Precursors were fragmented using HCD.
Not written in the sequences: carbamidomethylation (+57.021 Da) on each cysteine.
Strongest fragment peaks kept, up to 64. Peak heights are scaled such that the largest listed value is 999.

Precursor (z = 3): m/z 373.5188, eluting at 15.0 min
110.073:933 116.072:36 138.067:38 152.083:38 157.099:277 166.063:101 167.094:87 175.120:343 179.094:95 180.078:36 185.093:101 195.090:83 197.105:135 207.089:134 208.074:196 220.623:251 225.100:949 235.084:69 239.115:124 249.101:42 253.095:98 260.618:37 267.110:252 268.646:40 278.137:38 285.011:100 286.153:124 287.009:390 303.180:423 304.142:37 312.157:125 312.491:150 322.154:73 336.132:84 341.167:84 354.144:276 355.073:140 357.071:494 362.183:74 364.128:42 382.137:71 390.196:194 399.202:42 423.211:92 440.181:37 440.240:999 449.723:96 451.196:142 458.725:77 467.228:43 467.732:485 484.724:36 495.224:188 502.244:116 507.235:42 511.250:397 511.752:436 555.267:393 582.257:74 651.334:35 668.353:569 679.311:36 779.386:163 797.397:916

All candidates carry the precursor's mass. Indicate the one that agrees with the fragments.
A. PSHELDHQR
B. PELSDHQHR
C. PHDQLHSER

PSHELDHQR, choice A. b and y ions matched: 15 for A, 5 for B and 2 for C.

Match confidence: 0.99
Annotated peaks: 175.12 -> y1; 303.18 -> y2; 440.24 -> y3; 220.62 -> y3++; 555.27 -> y4; 278.14 -> y4++; 668.35 -> y5; 797.40 -> y6; 399.20 -> y6++; 467.73 -> y7++; 312.16 -> y7+++; 511.25 -> y8++; 341.17 -> y8+++; 185.09 -> b2; 322.15 -> b3; 451.20 -> b4; 679.31 -> b6; 286.15 -> y2-NH3; 423.21 -> y3-NH3; 779.39 -> y6-H2O; 390.20 -> y6-H2O++; 458.73 -> y7-H2O++; 502.24 -> y8-H2O++; 304.14 -> b3-H2O; 157.10 -> a2; 197.11 -> internal SH-CO; 207.09 -> internal SH-H2O; 225.10 -> internal SH; 239.12 -> internal HE-CO; 249.10 -> internal HE-H2O; 253.10 -> internal DH; 267.11 -> internal HE; 336.13 -> internal SHE-H2O; 354.14 -> internal SHE; 467.23 -> internal SHEL; 495.22 -> internal HELD; 110.07 -> immonium H; 511.75 -> y8++ M+1